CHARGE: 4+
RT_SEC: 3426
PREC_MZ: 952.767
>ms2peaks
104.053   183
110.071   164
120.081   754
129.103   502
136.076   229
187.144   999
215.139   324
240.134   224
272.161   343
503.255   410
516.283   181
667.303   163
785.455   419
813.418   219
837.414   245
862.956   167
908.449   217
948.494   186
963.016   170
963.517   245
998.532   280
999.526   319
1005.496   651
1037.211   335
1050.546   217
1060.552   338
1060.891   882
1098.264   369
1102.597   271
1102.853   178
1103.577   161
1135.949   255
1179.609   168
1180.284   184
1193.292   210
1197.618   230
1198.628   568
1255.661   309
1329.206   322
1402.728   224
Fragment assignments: {"y8": 785.46, "y15 2+": 813.42, "y16 2+": 862.96, "y18 2+": 963.02, "y19 2+": 998.53, "y29 3+": 1060.55, "y30 3+": 1098.26, "y32 3+": 1179.61, "y33 3+": 1198.63, "b2": 215.14, "b3": 272.16, "b5": 516.28, "b31 3+": 1135.95, "y1-H2O": 129.10, "a2": 187.14, "precursor-NH3 4+": 948.49, "imm. M": 104.05, "imm. H": 110.07, "imm. F": 120.08, "imm. Y": 136.08, "y18 2+ iso1": 963.52, "y29 3+ iso1": 1060.89}
Call: TLGMLIALFERAVSFYASLVNINAYHQPGVEAGKK (fairly confident)
Formula: C175H275N45O48S | Calculated monoisotopic mass: 3807.0182 Da | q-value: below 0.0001 | Protein's organism: Akkermansia muciniphila | Measured neutral mass: 3807.039 Da

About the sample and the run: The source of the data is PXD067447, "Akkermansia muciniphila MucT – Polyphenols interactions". Organism of origin: Akkermansia muciniphila ATCC BAA-835. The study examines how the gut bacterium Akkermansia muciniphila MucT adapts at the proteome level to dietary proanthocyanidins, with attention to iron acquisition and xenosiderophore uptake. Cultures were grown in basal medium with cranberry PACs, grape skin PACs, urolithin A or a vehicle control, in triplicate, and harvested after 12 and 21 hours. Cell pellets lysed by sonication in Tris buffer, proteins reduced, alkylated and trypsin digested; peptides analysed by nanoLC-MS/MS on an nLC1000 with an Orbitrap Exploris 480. Conditions of this sample: strain: MucT (ATCC BAA-835); material: cells; medium: basal medium; treatment: vehicle control; time: 21 h. Cleavage enzyme: trypsin. Recorded with HCD fragmentation (instrument: Orbitrap Exploris 480).